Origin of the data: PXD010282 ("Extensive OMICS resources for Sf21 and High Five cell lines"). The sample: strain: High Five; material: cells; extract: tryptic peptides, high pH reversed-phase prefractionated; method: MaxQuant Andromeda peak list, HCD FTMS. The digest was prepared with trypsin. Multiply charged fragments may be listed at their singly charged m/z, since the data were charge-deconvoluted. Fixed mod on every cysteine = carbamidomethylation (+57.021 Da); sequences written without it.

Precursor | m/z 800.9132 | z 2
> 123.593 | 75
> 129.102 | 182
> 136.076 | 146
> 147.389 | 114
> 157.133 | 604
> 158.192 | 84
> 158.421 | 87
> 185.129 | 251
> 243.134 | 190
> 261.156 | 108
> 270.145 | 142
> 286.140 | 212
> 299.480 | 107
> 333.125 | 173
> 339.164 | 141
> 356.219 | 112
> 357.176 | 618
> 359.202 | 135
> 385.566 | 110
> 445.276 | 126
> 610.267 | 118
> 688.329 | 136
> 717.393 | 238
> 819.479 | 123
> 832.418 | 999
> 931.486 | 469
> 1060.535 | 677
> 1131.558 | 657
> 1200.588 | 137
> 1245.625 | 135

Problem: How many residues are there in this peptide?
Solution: Length: 17 residues.

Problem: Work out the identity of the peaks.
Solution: 261.156 -> y2; 445.276 -> y4; 717.393 -> y8; 359.202 -> y8²⁺; 832.418 -> y9; 931.486 -> y10; 1060.535 -> y11; 1131.558 -> y12; 185.129 -> b2; 357.176 -> b4; 129.102 -> y1-H2O; 339.164 -> b4-H2O; 157.133 -> a2; 286.140 -> internal-IGD

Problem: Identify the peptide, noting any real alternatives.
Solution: AIGDLAEVN[Deamidated]GGGTALNK
Match probability: 99%
Also possible: none close

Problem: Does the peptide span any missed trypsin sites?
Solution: No missed cleavages.

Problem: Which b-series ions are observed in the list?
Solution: b2 and b4.